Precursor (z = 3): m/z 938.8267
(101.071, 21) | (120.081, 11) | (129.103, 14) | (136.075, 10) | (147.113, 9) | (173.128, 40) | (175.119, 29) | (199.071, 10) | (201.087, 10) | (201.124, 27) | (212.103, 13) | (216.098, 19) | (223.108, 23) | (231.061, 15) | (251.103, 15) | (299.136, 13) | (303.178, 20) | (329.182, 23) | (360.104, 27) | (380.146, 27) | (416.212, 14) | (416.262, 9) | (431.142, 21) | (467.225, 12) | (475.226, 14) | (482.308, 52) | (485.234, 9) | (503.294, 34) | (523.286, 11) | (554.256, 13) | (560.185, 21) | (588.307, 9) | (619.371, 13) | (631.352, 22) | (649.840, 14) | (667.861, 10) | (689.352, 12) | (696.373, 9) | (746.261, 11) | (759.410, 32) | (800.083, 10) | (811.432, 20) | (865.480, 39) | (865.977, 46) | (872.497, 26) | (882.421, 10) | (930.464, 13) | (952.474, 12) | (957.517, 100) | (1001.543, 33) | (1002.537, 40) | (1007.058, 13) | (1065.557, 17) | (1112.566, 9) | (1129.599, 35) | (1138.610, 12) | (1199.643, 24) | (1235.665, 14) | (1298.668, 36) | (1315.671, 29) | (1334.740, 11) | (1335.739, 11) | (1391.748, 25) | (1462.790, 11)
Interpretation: TVQSPNSSVPSPGLAGPVTMTSVHPPIR via the M+1 peak
Match confidence: fairly high
PTMs: none | Monoisotopic mass: 2812.4542 Da
Peak labels: 175.119: y1 | 482.308: y4 | 619.371: y5 | 1138.610: y10 | 1334.740: y12 | 667.861: y12^2+ | 1391.748: y13 | 696.373: y13^2+ | 1462.790: y14 | 865.480: y17^2+ | 957.517: y19^2+ | 1007.058: y20^2+ | 1199.643: y24^2+ | 201.124: b2 | 329.182: b3 | 416.212: b4 | 1298.668: y26-NH3^2+ | 882.421: b9-H2O | 173.128: a2 | 299.136: internal SPN | 485.234: internal PNSSV | 523.286: internal PSPGLA | 101.071: imm(Q) | 865.977: y17^2+ 13C | 1335.739: y12 13C

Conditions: Sample from Homo sapiens. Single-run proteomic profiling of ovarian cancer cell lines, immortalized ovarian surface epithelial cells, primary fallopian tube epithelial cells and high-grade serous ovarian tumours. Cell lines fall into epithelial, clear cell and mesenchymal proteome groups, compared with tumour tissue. Sample details: material: cell line; strain: A2780. Enzyme: trypsin. The method of fragmentation was HCD.